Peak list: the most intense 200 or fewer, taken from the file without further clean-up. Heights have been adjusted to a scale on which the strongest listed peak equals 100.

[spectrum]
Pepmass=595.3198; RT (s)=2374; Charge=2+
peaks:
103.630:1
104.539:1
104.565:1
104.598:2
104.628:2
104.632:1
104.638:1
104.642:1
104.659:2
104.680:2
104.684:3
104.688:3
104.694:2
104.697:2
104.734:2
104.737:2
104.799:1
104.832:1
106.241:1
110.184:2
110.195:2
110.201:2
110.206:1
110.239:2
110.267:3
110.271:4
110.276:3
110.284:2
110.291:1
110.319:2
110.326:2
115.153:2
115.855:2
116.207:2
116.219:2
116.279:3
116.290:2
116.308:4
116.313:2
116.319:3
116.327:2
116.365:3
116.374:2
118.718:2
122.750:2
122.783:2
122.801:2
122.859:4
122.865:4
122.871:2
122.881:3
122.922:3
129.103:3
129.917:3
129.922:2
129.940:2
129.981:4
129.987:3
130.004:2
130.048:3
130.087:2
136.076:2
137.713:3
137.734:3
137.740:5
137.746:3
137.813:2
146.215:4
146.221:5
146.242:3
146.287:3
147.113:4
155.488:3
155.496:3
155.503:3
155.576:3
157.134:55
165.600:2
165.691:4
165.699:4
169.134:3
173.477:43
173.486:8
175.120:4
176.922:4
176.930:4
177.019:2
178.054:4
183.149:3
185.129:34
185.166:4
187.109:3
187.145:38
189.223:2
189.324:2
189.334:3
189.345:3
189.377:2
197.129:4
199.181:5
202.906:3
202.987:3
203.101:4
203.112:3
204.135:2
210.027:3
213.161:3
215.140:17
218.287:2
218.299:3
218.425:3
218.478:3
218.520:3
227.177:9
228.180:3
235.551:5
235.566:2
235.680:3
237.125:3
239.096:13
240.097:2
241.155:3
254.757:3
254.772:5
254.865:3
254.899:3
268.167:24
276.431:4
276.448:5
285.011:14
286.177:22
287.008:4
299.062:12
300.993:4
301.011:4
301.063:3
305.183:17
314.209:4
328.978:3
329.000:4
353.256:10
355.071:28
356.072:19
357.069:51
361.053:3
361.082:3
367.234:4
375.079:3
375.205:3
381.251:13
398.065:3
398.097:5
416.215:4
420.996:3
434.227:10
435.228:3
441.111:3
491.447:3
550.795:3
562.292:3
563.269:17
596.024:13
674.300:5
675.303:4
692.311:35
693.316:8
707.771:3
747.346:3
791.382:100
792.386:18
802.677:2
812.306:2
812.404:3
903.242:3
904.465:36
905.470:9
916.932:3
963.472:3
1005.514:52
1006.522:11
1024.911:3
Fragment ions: 129.10 y1-18; 130.09 y1-17; 147.11 y1; 157.13 a2; 185.13 b2; 185.17 int. IV-28; 187.11 y2-17; 187.15 int. LT-28; 197.13 int. LT-18; 204.14 y2; 213.16 int. IV; 215.14 int. LT; 268.17 b3-18; 286.18 b3; 305.18 y3; 314.21 int. TIV; 381.25 b4-18; 416.22 y4-18; 434.23 y4; 435.23 y4 iso1; 550.80 y10-18^2; 563.27 y5; 674.30 y6-18; 675.30 y6-18 iso1; 692.31 y6; 693.32 y6 iso1; 791.38 y7; 792.39 y7 iso1; 904.47 y8; 905.47 y8 iso1; 1005.51 y9; 1006.52 y9 iso1
Top candidate: ALTIVEEETGK
Reliability: very high
Error: +1.1 ppm | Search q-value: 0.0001 | Taxon: Nitratidesulfovibrio vulgaris | Measured neutral mass: 1188.625 Da

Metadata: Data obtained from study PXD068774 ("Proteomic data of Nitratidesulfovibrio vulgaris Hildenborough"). Sample: Nitratidesulfovibrio vulgaris str. Hildenborough. The sample: strain: Hildenborough DSM 644; material: whole cell pellet; treatment: no sulfamethoxazole; dose: 0 µM; medium: hydrogen, acetate, sulfate; time: day 31, late stationary phase; extract: tryptic digest of crude extract. Proteins were digested with trypsin. Acquisition details: instrument Orbitrap Fusion, fragmentation HCD.